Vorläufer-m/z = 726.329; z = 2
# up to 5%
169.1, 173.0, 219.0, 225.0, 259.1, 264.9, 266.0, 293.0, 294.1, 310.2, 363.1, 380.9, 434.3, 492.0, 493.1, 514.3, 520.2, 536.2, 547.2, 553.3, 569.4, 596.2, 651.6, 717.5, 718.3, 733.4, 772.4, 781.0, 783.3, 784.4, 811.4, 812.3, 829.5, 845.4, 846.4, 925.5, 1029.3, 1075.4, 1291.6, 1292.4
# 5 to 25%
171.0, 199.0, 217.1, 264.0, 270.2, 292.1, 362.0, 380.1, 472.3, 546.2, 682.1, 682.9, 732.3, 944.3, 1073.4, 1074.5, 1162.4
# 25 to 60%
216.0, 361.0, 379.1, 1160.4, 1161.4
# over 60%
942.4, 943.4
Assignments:
942.4 → y7
943.4 → y7 isotope
379.1 → b3
1160.4 → y9
361.0 → b3-H2O
1161.4 → y9 isotope
264.0 → a2
1073.4 → y8
292.1 → b2
1074.5 → y8 isotope
362.0 → b3-H2O isotope
732.3 → y5
546.2 → y4
380.1 → b3 isotope
492.0 → b4-H2O
733.4 → y5 isotope
845.4 → y6
925.5 → y7-NH3
1291.6 → y10
547.2 → y4 isotope
Possible peptides:
- C[Carbamidomethyl]MSMPLWREEI [0.99]
Monoisotopic mass: 1450.6407 Da; Bonds covered: 7 of 10; Source protein: Arginine deiminase (arcA, D6GTZ4); Position in protein: 400-410; Organism: Filifactor alocis; Order not shown by the fragments: R8-I11

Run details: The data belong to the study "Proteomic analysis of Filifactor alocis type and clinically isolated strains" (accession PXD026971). Species: Filifactor alocis. Conditions of this sample: material: cells; medium: fastidious anaerobe agar; time: 3 days; extract: tryptic digest (PreOmics iST). The digesting enzyme was trypsin. Instrument and fragmentation method: Orbitrap Fusion, HCD. Fragment masses are of low resolution, good to about 0.5 m/z.